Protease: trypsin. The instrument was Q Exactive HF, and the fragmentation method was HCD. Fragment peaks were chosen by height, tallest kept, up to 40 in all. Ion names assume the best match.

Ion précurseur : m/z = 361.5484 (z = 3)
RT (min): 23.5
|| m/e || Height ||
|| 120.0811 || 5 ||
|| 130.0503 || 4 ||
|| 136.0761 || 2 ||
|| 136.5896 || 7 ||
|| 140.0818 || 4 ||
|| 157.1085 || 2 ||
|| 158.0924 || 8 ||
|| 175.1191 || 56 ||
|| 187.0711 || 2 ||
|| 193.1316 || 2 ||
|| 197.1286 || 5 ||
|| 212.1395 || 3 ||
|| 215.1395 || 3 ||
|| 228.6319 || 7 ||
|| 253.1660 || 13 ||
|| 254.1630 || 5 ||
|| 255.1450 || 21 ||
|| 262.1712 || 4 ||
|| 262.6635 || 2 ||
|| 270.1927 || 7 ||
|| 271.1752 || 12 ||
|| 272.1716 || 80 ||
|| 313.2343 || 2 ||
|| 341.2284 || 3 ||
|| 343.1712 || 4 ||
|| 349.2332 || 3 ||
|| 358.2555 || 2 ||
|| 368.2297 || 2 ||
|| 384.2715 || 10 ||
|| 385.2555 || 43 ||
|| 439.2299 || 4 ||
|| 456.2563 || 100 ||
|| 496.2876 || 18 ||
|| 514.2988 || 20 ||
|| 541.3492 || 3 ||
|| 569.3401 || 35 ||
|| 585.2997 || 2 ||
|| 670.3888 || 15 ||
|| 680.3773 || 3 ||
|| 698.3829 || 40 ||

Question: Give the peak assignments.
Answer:
m/z 175.12: y1 +R
m/z 272.17: y2 +P
m/z 136.59: y2^2
m/z 385.26: y3 +L
m/z 193.13: y3^2
m/z 514.30: y4 +E
m/z 270.19: b2 +LR
m/z 341.23: b3 +A
m/z 456.26: b4 +D
m/z 228.63: b4^2
m/z 569.34: b5 +L
m/z 698.38: b6 +E
m/z 157.11: y1-18
m/z 158.09: y1-17
m/z 254.16: y2-18
m/z 255.15: y2-17
m/z 368.23: y3-17
m/z 496.29: y4-18
m/z 253.17: b2-17
m/z 439.23: b4-17
m/z 680.38: b6-18
m/z 313.23: a3
m/z 541.35: a5
m/z 670.39: a6
m/z 187.07: AD internal
m/z 343.17: RAD internal

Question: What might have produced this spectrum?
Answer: {"LRADLELPR": "99%"}

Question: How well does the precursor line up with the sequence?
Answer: That is an error of -0.9 ppm, since the calculated m/z is 361.5487.

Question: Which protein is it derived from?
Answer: Pappalysin-1 (PAPPA, Q13219), residues 108 to 116.

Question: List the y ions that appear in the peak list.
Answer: y1, y2, y3 and y4.